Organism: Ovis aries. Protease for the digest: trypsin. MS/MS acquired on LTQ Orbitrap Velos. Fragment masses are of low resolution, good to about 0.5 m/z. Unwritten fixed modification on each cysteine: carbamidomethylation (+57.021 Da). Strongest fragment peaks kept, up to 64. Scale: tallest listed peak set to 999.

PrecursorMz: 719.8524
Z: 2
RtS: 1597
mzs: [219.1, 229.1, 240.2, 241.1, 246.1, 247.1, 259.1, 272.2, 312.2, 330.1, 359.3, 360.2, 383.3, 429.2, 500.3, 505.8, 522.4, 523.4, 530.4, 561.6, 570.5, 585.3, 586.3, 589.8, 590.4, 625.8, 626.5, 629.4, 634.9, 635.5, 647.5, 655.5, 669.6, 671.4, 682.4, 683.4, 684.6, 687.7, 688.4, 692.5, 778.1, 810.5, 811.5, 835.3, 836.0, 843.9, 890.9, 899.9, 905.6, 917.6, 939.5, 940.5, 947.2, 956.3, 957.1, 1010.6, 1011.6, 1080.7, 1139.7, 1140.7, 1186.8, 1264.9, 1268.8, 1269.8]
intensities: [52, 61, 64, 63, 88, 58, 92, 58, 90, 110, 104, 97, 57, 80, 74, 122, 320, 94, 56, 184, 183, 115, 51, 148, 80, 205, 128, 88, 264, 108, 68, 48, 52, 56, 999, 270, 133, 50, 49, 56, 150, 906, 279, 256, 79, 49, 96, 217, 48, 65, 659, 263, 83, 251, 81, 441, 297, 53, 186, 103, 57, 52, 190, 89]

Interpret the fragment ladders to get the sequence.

The 2+ precursor at m/z 719.8524 corresponds to a neutral mass of 1437.690 Da.

y ions: C-terminus first, starting mass water plus a proton (19.018):
y2 246.1: +227.1 = possibly A + R, or K/Q + V, or L/I + N (order not shown)
y3 359.3: +113.2 = L/I
y4 522.4: +163.1 = Y
y5 682.4: +160.0 = C(+57.02)
y6 810.5: +128.1 = K/Q
y7 939.5: +129.0 = E
y8 1010.6: +71.1 = A
y9 1139.7: +129.1 = E
y10 1268.8: +129.1 = E
MH+ minus the last y ion: 169.9 = possibly A + V, or G + L/I (order not shown)

b ladder, read from the N-terminal end, beginning with a proton (1.007):
b? 429.2: +428.2 = a stretch of undetermined residues
b? 500.3: +71.1 = A
b? 629.4: +129.1 = E
b? 917.6: +288.2 = possibly C(+57.02) + K/Q (order not shown)
b? 1080.7: +163.1 = Y
From the final b ion to the whole peptide (MH+ minus water): 340.0 = a stretch of undetermined residues

Sequence with mass gaps: {169.9}EEAE(K/Q)CYL{227.1}. Read L as L or I.

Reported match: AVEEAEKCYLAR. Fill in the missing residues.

The gap of 169.9 is AV, calculated 170.106.
The gap of 227.1 is AR, calculated 227.138.
The peptide's calculated mass is 1437.692 Da.

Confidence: high, 99%
Fragment annotation:
682.4 → y5
810.5 → y6
939.5 → y7
1010.6 → y8
522.4 → y4
1011.6 → y8 isotope
811.5 → y6 isotope
683.4 → y5 isotope
634.9 → y10(2+)
940.5 → y7 isotope
1268.8 → y10
1139.7 → y9
570.5 → y9(2+)
505.8 → y8(2+)
359.3 → y3
1140.7 → y9 isotope
523.4 → y4 isotope
1269.8 → y10 isotope
629.4 → b6
246.1 → y2
429.2 → b4
500.3 → b5
917.6 → b8
229.1 → y2-NH3
272.2 → a3
1080.7 → b9